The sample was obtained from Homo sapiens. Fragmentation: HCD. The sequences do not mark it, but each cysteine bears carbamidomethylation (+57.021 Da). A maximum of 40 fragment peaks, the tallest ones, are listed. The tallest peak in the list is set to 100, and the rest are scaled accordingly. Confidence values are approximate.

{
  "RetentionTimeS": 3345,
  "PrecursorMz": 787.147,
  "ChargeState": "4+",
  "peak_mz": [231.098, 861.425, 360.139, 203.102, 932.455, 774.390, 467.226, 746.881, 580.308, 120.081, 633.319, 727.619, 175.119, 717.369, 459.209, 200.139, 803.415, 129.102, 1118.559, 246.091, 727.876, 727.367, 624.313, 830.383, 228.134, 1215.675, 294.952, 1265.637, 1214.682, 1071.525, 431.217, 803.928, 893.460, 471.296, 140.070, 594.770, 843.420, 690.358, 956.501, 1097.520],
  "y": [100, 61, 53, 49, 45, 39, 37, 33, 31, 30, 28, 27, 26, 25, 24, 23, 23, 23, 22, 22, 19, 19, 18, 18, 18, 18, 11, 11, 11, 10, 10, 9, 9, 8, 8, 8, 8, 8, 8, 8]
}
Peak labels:
175.12 y1
467.23 y3
580.31 y4
717.37 y5
774.39 y6
861.43 y7
431.22 y7++
932.46 y8
1118.56 y10
1265.64 y11
633.32 y11++
746.88 y13++
803.42 y14++
727.37 y25++++
843.42 y7-H2O
624.31 y11-H2O++
200.14 int. IN-CO
203.10 int. TE-CO
228.13 int. IN
231.10 int. TE
360.14 int. TEE
459.21 int. TEEV
120.08 Imm-F
727.62 y25++++ 13C
727.88 y25++++ 13C2
Best hit: [Gln->pyro-Glu]-QKTEEVKQDKDDIINIFSVASGHLYER 90%
Modified residues: cyclisation to pyroglutamate on the N-terminus
Observed mass: 3144.559 Da
Residues the ladder does not order: Q1-K2, T3-I13, N15-I16, S18-V19, Y25-E26